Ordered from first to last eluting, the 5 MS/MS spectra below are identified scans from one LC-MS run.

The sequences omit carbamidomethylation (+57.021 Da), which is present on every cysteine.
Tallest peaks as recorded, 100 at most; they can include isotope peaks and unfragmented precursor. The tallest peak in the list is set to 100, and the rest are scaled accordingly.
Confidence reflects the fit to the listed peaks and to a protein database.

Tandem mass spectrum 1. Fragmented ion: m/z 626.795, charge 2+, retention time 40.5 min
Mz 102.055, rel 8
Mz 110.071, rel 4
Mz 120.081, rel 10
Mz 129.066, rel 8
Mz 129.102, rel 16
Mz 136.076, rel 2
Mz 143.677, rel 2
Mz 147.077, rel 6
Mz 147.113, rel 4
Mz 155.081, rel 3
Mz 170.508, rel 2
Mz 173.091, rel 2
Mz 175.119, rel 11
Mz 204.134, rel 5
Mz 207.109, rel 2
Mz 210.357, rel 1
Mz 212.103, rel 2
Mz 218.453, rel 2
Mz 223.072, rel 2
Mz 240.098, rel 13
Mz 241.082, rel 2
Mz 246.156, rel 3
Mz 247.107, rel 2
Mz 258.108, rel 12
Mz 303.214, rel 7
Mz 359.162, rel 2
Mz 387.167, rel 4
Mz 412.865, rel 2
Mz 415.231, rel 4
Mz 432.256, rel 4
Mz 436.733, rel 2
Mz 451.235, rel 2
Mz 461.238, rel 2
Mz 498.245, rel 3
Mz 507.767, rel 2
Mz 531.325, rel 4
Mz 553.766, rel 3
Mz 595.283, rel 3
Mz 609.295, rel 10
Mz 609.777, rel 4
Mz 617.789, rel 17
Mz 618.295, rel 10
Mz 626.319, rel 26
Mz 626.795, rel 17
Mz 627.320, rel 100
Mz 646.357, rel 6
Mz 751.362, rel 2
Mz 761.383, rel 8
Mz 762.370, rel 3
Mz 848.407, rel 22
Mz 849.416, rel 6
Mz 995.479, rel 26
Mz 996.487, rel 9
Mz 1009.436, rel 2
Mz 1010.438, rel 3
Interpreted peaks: y(1) +R (175.12); y(2) +K (303.21); y(3) +E (432.26); y(4) +V (531.33); y(5) +D (646.36); y(6) +D (761.38); y(7) +S (848.41); y(8) +F (995.48); y(8)^2+ (498.25); b(2) +EQ (258.11); y(3)-NH3 (415.23); b(2)-H2O (240.10); b(2)-NH3 (241.08); b(3)-H2O (387.17); a(1) (102.06); prec-H2O^2+ (617.79); prec^2+ (626.80); imm F (120.08); prec-H2O^2+ M+1 (618.30); y(7) M+1 (849.42); y(8) M+1 (996.49)
Proposed peptide: EQFSDDVEKR
Assignment confidence: very strong, 99%
Could also be: none in contention
Chemical formula: C52H81N15O21 | Theoretical neutral mass: 1251.5731 Da | Cleavages seen: 8 of 9

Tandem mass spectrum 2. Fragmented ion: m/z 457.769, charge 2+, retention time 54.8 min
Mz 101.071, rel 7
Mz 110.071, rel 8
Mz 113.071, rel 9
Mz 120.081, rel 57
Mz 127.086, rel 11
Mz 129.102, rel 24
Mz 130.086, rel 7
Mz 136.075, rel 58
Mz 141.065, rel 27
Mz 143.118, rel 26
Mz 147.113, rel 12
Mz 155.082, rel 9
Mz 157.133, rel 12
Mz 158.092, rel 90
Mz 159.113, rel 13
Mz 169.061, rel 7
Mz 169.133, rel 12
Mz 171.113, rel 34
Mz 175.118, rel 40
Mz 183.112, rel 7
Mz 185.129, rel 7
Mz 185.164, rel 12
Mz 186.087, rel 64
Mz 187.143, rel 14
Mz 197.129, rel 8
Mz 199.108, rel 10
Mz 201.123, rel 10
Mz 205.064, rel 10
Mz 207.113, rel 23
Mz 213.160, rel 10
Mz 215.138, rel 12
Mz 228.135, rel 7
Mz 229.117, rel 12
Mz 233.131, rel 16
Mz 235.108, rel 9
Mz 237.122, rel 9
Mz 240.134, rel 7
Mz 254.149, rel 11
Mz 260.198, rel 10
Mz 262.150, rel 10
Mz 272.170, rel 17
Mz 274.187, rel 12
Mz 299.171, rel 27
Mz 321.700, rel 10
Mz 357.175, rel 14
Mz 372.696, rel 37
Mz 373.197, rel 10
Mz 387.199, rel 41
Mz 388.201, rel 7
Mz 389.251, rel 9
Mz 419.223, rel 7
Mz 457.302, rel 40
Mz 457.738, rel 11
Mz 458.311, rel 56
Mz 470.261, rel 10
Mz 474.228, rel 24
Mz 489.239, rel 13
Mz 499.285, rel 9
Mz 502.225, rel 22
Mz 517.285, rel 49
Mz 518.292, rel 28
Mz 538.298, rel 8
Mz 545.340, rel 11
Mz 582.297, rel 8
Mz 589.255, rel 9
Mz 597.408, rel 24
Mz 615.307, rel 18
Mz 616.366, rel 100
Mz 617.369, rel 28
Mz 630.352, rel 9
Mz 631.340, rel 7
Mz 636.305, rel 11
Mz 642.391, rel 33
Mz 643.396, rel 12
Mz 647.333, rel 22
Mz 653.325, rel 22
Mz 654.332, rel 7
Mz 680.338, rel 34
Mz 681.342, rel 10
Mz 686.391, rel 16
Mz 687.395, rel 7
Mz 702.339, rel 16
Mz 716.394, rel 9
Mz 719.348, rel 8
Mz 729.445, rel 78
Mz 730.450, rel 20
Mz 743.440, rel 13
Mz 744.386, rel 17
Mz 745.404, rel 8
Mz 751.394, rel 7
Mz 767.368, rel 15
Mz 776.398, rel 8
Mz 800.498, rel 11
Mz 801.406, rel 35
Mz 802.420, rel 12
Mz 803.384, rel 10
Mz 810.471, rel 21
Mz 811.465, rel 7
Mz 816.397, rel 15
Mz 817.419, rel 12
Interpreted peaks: y(1) +K (147.11); y(2) +L (260.20); y(5) +VEQ (616.37); y(6) +I (729.45); y(7) +A (800.50); b(2) +NA (186.09); b(3) +I (299.17); y(1)-H2O (129.10); y(1)-NH3 (130.09); y(4)-H2O (499.29); b(2)-NH3 (169.06); b(7)-NH3 (751.39); a(2) (158.09); VEQ internal (357.18); IVEQ internal (470.26); imm Q (101.07); y(5) M+1 (617.37); y(6) M+1 (730.45)
Proposed peptide: NAIVEQLK
Assignment confidence: very strong, 99%
Could also be: none in contention
Chemical formula: C40H71N11O13 | Theoretical neutral mass: 913.5233 Da | Cleavages seen: 5 of 7
Probably co-isolated: LGPEEITR, 2+, precursor 457.75. Ions: b(2) (171.11); y(1) (175.12); y(3) (389.25); y(4) (518.29); y(5) (647.33); y(6) (744.39); y(7) (801.41)

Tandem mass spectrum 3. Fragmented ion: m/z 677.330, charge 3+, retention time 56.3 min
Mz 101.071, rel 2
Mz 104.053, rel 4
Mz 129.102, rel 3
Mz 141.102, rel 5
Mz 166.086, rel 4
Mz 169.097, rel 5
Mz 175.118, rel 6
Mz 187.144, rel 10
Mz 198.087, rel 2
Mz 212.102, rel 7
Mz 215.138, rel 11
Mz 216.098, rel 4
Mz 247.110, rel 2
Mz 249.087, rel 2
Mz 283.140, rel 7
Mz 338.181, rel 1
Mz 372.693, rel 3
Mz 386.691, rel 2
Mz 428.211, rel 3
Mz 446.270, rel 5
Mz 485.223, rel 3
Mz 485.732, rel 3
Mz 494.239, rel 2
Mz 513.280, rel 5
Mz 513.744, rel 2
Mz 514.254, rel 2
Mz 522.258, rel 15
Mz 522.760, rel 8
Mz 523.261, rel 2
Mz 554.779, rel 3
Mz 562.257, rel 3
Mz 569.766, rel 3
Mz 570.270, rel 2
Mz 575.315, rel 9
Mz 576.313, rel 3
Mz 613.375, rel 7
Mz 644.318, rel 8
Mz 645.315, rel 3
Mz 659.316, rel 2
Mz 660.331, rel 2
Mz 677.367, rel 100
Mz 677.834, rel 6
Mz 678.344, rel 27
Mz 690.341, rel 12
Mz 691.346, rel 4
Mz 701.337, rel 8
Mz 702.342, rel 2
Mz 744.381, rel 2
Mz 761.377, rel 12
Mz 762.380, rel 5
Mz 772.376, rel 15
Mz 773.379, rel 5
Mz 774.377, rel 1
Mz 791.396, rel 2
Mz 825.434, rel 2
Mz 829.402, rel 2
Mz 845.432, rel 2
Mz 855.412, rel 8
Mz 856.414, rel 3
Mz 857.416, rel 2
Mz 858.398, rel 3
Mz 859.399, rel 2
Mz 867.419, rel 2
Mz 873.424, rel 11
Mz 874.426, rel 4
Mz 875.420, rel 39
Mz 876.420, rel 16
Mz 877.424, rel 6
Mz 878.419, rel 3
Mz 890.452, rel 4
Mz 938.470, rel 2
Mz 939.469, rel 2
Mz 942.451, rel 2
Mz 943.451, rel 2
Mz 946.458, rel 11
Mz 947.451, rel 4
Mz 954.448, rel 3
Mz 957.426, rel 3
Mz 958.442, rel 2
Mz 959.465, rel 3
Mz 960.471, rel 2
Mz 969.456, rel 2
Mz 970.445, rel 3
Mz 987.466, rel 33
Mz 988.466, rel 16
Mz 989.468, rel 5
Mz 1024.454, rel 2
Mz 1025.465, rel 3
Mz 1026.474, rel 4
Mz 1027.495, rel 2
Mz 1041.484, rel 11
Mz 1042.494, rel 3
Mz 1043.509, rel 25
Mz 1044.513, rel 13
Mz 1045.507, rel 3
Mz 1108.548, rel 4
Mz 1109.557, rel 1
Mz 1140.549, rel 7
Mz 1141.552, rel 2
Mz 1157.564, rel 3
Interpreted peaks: y(1) +R (175.12); y(4) +GTI (446.27); y(5) +E (575.32); y(6) +D (690.34); y(7) +A (761.38); y(8) +N (875.42); y(9) +A (946.46); y(10) +P (1043.51); y(10)^2+ (522.26); y(11) +N (1157.56); b(4) (513.28); b(5) +M (644.32); b(6) +G (701.34); b(7) +A (772.38); b(7)^2+ (386.69); b(8) +T (873.42); b(9) +N (987.47); b(9)^2+ (494.24); y(8)-NH3 (858.40); y(10)-NH3 (1026.47); y(10)-NH3^2+ (513.74); b(8)-H2O (855.41); b(8)-H2O^2+ (428.21); b(9)-H2O (969.46); b(9)-NH3 (970.45); b(11)-NH3^2+ (569.77); a(7) (744.38); a(8) (845.43); a(9) (959.47); PA-CO internal (141.10); PA internal (169.10); TI-CO internal (187.14); TN-H2O internal (198.09); NP internal (212.10); TI internal (215.14); TN internal (216.10); NPA internal (283.14); imm M (104.05); y(10)^2+ M+1 (522.76); y(10)^2+ M+2 (523.26); b(11)-NH3^2+ M+1 (570.27); y(6) M+1 (691.35); b(6) M+1 (702.34); y(7) M+1 (762.38); b(7) M+1 (773.38); b(7) M+2 (774.38); b(8)-H2O M+1 (856.41); b(8)-H2O M+2 (857.42); y(8)-NH3 M+1 (859.40); b(8) M+1 (874.43); y(8) M+1 (876.42); y(8) M+2 (877.42); y(8) M+3 (878.42); a(9) M+1 (960.47); b(9) M+1 (988.47); b(9) M+2 (989.47); y(10) M+1 (1044.51)
Proposed peptide: NREIMGATNPANADEGTIR
Assignment confidence: very strong, 99%
Could also be: none in contention
Chemical formula: C81H136N28O31S | Theoretical neutral mass: 2028.9647 Da | Cleavages seen: 13 of 18

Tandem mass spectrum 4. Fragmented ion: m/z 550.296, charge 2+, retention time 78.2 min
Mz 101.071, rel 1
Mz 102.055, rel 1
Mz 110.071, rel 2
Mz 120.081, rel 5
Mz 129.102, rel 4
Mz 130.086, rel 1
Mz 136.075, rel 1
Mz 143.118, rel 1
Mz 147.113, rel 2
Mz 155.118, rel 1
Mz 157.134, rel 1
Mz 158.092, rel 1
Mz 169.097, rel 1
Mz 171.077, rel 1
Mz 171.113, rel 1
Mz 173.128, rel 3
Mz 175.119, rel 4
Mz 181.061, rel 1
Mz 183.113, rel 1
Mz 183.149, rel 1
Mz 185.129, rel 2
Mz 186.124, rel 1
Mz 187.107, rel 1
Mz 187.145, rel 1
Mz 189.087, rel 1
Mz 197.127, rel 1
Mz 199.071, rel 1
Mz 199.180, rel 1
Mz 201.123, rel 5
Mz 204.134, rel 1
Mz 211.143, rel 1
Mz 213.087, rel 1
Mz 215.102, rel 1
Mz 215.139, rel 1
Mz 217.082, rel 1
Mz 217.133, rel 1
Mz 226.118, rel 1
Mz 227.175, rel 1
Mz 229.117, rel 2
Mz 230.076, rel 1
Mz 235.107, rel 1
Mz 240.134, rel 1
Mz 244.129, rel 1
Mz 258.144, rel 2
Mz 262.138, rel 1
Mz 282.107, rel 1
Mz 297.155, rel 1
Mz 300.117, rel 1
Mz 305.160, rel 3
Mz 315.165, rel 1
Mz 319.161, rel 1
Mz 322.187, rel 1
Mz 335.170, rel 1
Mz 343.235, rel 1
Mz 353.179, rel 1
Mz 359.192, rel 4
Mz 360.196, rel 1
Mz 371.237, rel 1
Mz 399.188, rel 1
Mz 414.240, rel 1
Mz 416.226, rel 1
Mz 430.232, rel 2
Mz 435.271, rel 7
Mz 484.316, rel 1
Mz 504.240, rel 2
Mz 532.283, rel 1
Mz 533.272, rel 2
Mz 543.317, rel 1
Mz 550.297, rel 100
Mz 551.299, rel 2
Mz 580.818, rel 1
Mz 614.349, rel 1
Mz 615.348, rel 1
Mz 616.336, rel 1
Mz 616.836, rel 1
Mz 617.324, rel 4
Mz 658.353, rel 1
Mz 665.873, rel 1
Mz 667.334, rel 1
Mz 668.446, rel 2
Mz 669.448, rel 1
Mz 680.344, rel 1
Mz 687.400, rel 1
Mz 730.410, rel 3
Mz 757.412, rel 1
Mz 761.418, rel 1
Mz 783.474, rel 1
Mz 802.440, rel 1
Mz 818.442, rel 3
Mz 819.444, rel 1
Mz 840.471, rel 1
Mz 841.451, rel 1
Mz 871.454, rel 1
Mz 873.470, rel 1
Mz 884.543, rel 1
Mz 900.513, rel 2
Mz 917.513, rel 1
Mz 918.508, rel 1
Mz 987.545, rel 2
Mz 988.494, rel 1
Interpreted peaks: y(1) +R (175.12); y(4) +PSG (416.23); y(6) +EI (658.35); y(7) +V (757.41); y(8) +N (871.45); b(2) +DI (229.12); y(1)-NH3 (158.09); b(6)-NH3 (667.33); a(2) (201.12); a(3) (315.17); imm E (102.06)
Proposed peptide: DINVEIPSGR
Assignment confidence: strong, 90%
Could also be: none in contention
Chemical formula: C46H78N14O17 | Theoretical neutral mass: 1098.5669 Da | Cleavages seen: 5 of 9
Probably co-isolated: ESTVADKVGFALAPDK, 3+, precursor 549.96. Ions: y(1) (147.11); b(2) (217.08); y(2) (262.14); y(3) (359.19); y(4) (430.23); y(5) (543.32); y(6) (614.35); y(7) (761.42); y(8) (818.44); y(9) (917.51)

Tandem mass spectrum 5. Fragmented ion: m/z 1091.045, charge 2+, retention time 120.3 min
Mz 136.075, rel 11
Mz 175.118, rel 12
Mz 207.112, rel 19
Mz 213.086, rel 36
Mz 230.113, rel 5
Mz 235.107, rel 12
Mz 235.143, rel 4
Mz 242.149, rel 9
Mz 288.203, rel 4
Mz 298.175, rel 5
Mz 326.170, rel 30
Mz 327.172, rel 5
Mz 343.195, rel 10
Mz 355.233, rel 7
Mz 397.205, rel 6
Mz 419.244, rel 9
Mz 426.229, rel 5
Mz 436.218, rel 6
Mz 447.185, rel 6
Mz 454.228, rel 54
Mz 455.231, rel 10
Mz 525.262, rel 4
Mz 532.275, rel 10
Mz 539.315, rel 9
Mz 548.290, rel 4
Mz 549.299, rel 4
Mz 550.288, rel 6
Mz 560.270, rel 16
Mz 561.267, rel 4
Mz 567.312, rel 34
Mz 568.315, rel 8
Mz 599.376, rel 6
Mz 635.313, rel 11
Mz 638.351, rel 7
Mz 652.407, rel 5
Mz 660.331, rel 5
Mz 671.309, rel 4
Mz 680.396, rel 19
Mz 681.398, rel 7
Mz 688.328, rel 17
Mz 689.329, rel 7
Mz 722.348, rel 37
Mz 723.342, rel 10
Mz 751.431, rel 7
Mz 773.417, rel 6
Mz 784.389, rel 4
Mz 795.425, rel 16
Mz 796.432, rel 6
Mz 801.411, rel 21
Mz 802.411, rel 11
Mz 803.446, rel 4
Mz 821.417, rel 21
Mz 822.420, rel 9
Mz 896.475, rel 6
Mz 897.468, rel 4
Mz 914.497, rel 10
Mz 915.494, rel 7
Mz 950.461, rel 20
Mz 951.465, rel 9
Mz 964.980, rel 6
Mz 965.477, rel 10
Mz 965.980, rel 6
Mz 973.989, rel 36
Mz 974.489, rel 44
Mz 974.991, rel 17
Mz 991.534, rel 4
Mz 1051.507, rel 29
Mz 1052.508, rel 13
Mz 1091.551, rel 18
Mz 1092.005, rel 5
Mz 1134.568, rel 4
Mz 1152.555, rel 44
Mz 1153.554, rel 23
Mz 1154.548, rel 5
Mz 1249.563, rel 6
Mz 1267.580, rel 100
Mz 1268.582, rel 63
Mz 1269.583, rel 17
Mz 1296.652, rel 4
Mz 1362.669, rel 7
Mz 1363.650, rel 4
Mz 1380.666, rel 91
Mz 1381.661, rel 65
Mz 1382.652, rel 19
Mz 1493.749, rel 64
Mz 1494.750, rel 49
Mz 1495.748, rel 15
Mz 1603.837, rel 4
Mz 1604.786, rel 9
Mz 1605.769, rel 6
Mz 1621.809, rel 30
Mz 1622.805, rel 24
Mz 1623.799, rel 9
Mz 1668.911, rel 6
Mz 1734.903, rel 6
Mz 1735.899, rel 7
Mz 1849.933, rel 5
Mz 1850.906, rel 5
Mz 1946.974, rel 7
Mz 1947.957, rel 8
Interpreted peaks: y(1) +R (175.12); y(2) +L (288.20); y(3) +M (419.24); y(4) +E (548.29); y(5) +S (635.31); y(6) +S (722.35); y(7) +V (821.42); y(8) +E (950.46); y(9) +T (1051.51); y(10) +T (1152.56); y(11) +D (1267.58); y(12) +L (1380.67); y(13) +L (1493.75); y(14) +Q (1621.81); y(15) +L (1734.90); y(16) +D (1849.93); y(17) +P (1946.97); y(17)^2+ (973.99); b(2) +AY (235.11); b(4) +PD (447.19); b(5) +L (560.27); b(6) +Q (688.33); b(7) +L (801.41); b(8) +L (914.50); y(11)-H2O (1249.56); y(12)-NH3 (1363.65); y(14)-NH3 (1604.79); y(17)-H2O^2+ (964.98); y(17)-NH3^2+ (965.48); b(6)-NH3 (671.31); b(7)-NH3 (784.39); b(8)-NH3 (897.47); a(2) (207.11); a(5) (532.28); a(6) (660.33); a(7) (773.42); PD internal (213.09); LQ internal (242.15); PDL internal (326.17); LQL internal (355.23); PDLQ internal (454.23); PDLQL internal (567.31); PDLQLL internal (680.40); imm Y (136.08); PDL internal M+1 (327.17); PDLQ internal M+1 (455.23); PDLQL internal M+1 (568.32); PDLQLL internal M+1 (681.40); b(6) M+1 (689.33); b(7) M+1 (802.41); y(7) M+1 (822.42); b(8) M+1 (915.49); y(8) M+1 (951.47); y(17)-NH3^2+ M+1 (965.98); y(17)^2+ M+1 (974.49); y(17)^2+ M+2 (974.99); y(9) M+1 (1052.51); y(10) M+1 (1153.55); y(10) M+2 (1154.55); y(11) M+1 (1268.58); y(11) M+2 (1269.58); y(12) M+1 (1381.66); y(13) M+1 (1494.75); y(13) M+2 (1495.75); y(14) M+1 (1622.81); y(14) M+2 (1623.80); y(15) M+1 (1735.90)
Proposed peptide: AYPDLQLLDTTEVSSEMLR
Assignment confidence: very strong, 99%
Could also be: none in contention
Chemical formula: C94H153N23O34S | Theoretical neutral mass: 2180.0671 Da | Cleavages seen: 17 of 18 | Source protein: Maturation protein (RL0899, Q1MKV8)

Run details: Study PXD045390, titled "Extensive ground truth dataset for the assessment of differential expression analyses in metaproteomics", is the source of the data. Cleaved with trypsin. The instrument in this experiment was Orbitrap Exploris 480; ions were fragmented by HCD.